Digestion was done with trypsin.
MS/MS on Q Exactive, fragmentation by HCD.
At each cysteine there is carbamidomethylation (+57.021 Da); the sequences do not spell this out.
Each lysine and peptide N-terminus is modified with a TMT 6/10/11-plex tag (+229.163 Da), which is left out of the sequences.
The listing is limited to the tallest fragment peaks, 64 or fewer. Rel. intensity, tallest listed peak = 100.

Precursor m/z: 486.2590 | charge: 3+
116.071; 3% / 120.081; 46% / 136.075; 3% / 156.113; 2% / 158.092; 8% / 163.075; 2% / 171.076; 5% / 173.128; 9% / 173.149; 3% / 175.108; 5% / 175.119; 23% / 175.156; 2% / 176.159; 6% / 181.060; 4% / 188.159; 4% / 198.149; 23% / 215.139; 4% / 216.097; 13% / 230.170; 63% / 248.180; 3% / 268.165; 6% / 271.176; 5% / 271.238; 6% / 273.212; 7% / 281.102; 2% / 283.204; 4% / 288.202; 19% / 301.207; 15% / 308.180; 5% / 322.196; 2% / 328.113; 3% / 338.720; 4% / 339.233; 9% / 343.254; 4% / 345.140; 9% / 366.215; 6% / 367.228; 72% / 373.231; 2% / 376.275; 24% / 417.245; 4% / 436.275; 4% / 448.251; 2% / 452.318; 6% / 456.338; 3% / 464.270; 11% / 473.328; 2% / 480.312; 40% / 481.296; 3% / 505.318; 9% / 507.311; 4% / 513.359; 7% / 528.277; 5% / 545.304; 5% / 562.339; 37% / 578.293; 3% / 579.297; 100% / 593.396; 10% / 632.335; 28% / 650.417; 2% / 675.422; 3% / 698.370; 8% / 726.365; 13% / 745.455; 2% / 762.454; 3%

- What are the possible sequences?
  {"AYDFVSQEIR": "99%"}

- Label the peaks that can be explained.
  175.119 → y1
288.202 → y2
417.245 → y3
545.304 → y4
632.335 → y5
301.207 → b1
464.270 → b2
579.297 → b3
726.365 → b4
158.092 → y1-NH3
271.176 → y2-NH3
528.277 → y4-NH3
273.212 → a1
436.275 → a2
698.370 → a4
345.140 → int SQE
120.081 → imm(F)
136.075 → imm(Y)
230.170 → whole tag